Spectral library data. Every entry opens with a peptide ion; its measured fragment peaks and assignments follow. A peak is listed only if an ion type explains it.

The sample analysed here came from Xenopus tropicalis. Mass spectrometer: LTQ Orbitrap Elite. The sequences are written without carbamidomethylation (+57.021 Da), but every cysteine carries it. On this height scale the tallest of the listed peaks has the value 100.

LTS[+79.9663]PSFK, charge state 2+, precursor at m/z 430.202
```text
[60.045,2] S immonium
[70.066,8] P immonium
[74.060,2] T immonium
[84.081,13] K-NH3 immonium
[86.097,100] L/I immonium
[120.081,10] F immonium
[129.102,14] y(1)-H2O
[130.086,5] y(1)-NH3
[147.112,11] y(1)
[187.144,11] a(2)
[197.128,5] b(2)-H2O
[215.138,5] b(2)
[274.146,10] y(5)-H3PO4++
[294.180,5] y(2)
[381.212,4] y(3)
[478.266,14] y(4)
[547.285,10] y(5)-H3PO4
[645.262,1] y(5)
[648.331,11] y(6)-H3PO4
[746.302,2] y(6)
```
Assignment confidence: 99%

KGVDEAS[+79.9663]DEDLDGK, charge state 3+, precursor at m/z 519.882
```text
[129.102,100] y(1)-H2O
[130.085,17] y(1)-NH3
[147.112,22] y(1)
[169.096,7] b(2)-NH3
[186.123,17] b(2)
[187.108,6] y(2)-NH3
[204.134,93] y(2)
[272.123,3] internal GVD
[285.191,7] b(3)
[301.150,6] y(3)-H2O
[319.160,54] y(3)
[383.192,14] b(4)-NH3
[392.675,22] b(8)-H3PO4++
[400.217,25] b(4)
[432.244,37] y(4)
[512.238,5] b(5)-NH3
[529.259,19] b(5)
[547.270,54] y(5)
[600.294,7] b(6)
[658.302,16] y(6)-H2O
[676.313,21] y(6)
[677.326,6] y(6) isotope
[784.346,36] b(8)-H3PO4
[913.383,8] b(9)-H3PO4
[931.397,5] y(9)-H3PO4
[1028.413,23] b(10)-H3PO4
```
Assignment confidence: 99%

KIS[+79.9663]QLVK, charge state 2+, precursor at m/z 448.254
```text
[72.081,27] V immonium
[84.045,6] Q-NH3 immonium
[84.081,64] K-NH3 immonium
[86.097,100] L/I immonium
[101.071,2] Q immonium
[101.107,2] a(1)
[129.102,47] y(1)-H2O
[130.086,20] y(1)-NH3
[147.113,31] y(1)
[225.161,2] b(2)-NH3
[242.186,3] b(2)
[246.181,7] y(2)
[399.265,14] prec-H3PO4++
[439.267,6] b(4)-H3PO4
[487.321,2] y(4)
[537.238,2] b(4)
[552.349,8] b(5)-H3PO4
[556.346,13] y(5)-H3PO4
[651.420,6] b(6)-H3PO4
[652.414,3] b(6)-H3PO4 isotope
[669.429,15] y(6)-H3PO4
[670.424,5] y(6)-H3PO4 isotope
```
Assignment confidence: 99%

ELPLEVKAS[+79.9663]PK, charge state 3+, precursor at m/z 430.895
```text
[102.055,16] a(1)
[129.102,45] y(1)-H2O
[130.086,19] y(1)-NH3
[147.112,42] y(1)
[215.139,92] a(2)
[225.123,13] b(2)-H2O
[226.154,15] y(2)-H2O
[243.133,23] b(2)
[244.139,5] b(2) isotope
[244.165,100] y(2)
[313.186,5] y(3)-H3PO4
[322.176,4] b(3)-H2O
[340.186,27] b(3)
[350.184,4] y(9)+++
[355.185,11] y(6)++
[384.225,33] y(4)-H3PO4
[410.701,6] y(7)-H2O++
[427.259,13] y(8)-H3PO4++
[439.253,6] internal PLEV
[475.786,34] y(9)-H3PO4++
[476.237,5] y(8)++
[482.198,6] y(4)
[512.319,6] y(5)-H3PO4
[524.777,21] y(9)++
[610.286,13] y(5)
[611.382,23] y(6)-H3PO4
[709.358,15] y(6)
[740.429,37] y(7)-H3PO4
[820.388,7] y(7)-H2O
[838.395,18] y(7)
[853.510,21] y(8)-H3PO4
[951.480,15] y(8)
```
Assignment confidence: 99%

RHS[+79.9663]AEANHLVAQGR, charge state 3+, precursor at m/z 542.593
```text
[112.086,11] R-NH3 immonium
[158.091,5] y(1)-NH3
[175.119,24] y(1)
[200.101,3] internal AQ
[223.154,3] internal HL-CO
[232.142,3] y(2)
[251.149,2] internal HL
[294.166,13] b(2)
[317.656,3] b(6)-H3PO4++
[360.197,4] y(3)
[363.187,4] b(3)-H3PO4
[390.728,4] y(7)++
[431.235,38] y(4)
[443.205,25] b(8)-H3PO4++
[443.713,5] b(8)-H3PO4++ isotope
[492.193,5] b(8)++
[499.742,3] b(9)-H3PO4++
[509.934,10] prec-H3PO4+++
[530.302,100] y(5)
[563.266,5] b(5)-H3PO4
[634.304,5] b(6)-H3PO4
[643.385,52] y(6)
[748.345,50] b(7)-H3PO4
[780.443,3] y(7)
[781.460,3] y(7) isotope
[846.330,13] b(7)
[885.407,4] b(8)-H3PO4
```
Assignment confidence: 99%